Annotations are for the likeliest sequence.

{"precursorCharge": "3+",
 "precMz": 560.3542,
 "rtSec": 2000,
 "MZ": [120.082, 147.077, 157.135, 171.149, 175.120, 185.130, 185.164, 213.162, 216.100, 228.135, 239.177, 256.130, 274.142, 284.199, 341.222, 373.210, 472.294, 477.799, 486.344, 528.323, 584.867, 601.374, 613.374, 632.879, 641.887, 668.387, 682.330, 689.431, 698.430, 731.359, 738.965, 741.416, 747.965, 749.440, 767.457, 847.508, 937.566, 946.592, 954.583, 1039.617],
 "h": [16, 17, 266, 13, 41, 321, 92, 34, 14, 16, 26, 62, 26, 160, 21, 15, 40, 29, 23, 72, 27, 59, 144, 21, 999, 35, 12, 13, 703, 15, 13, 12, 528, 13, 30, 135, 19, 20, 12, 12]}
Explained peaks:
y1 +R: 175.120
y4 +PLS: 472.294
y9: 954.583
y9++: 477.799
y10++ +T: 528.323
y11++ +L: 584.867
y12++ +G: 613.374
y13++ +G: 641.887
y14++ +L: 698.430
y15++ +V: 747.965
b2 +AI: 185.130
b3 +V: 284.199
y4-NH3++: 228.135
y6-NH3: 668.387
y7-NH3: 767.457
y9-NH3: 937.566
y13-H2O++: 632.879
y14-H2O++: 689.431
y15-H2O++: 738.965
a2: 157.135
internal IV-CO: 185.164
internal IV: 213.162
internal LGGL: 341.222
Rank 1: AIVLGGLTGLVGRPLSR (firm, 99%)
PTMs: none
Monoisotopic mass: 1678.0254 Da
Precursor mass error: +9.2 ppm
Matched intensity: 88%
Bonds covered: 9 of 16
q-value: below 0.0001
Protein match: dTDP-4-dehydrorhamnose reductase (rfbD, A0A4P6HS07)
Probably co-isolated: SSVVFDVLVR, charge 2, m/z 560.83; its peaks: b3 274.142, b4 373.210, y4 486.344, y5 601.374, y7 847.508

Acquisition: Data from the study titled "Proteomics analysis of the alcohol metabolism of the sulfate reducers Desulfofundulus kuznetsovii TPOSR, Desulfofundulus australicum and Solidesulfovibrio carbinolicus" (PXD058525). Sample conditions: material: cells; genotype: wild type; treatment: electron donor: ethanol; dose: 20 mM; medium: sulfate basal medium with cobalt and vitamin B12; time: mid-exponential phase. enzyme=trypsin. MS2 spectra: HCD, acquired on Orbitrap Exploris 480.